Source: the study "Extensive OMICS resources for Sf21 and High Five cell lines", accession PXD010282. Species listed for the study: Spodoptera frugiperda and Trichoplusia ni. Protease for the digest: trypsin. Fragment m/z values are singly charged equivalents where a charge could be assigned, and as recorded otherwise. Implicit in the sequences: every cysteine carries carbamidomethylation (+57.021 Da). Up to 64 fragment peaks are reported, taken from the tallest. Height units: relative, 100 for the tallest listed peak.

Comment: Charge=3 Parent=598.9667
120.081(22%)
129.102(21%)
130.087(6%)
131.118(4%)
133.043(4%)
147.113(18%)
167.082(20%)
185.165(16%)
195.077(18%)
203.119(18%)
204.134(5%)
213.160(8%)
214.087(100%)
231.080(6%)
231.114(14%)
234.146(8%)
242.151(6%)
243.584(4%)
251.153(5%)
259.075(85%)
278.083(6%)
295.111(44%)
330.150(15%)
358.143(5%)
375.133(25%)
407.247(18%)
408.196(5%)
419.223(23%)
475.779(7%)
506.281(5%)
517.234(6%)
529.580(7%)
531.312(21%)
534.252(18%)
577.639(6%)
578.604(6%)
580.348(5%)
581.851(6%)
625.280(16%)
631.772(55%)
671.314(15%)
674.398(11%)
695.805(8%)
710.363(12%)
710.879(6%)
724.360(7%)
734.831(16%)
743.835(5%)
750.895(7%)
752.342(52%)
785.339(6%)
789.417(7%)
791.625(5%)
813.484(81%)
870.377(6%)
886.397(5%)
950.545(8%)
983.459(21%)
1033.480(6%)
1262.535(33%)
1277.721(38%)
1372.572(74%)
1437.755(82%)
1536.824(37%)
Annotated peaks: y(1)-H2O = 129.102 | y(1)-NH3 = 130.087 | imm(C(cam)) = 133.043 | y(1) = 147.113 | b(2)-CH4SO = 195.077 | a(2) = 231.080 | y(2) = 234.146 | b(2) = 259.075 | a(3) = 330.150 | b(3) = 358.143 | internal-VCD = 375.133 | y(8)^2+ = 407.247 | y(9)^2+ = 475.779 | y(5) = 531.312 | precursor-CH4SO^3+ = 577.639 | internal-PGKPTV = 580.348 | y(11)^2+ = 581.851 | y(8) = 813.484 | y(9) = 950.545 | y(12) = 1277.721 | y(13) = 1437.755 | y(14) = 1536.824
Top hit: (pyro)-QM(ox)VCDVLHPGKPTVSK
Assignment confidence: confident
Calculated monoisotopic mass: 1793.8804 Da
Mass error: -1.2 ppm
Matched intensity: 42%
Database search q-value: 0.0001
Protein: Small ribosomal subunit protein eS24 (RpS24, Q962Q6)
Location: 23-38
Precursor neutral mass: 1793.878 Da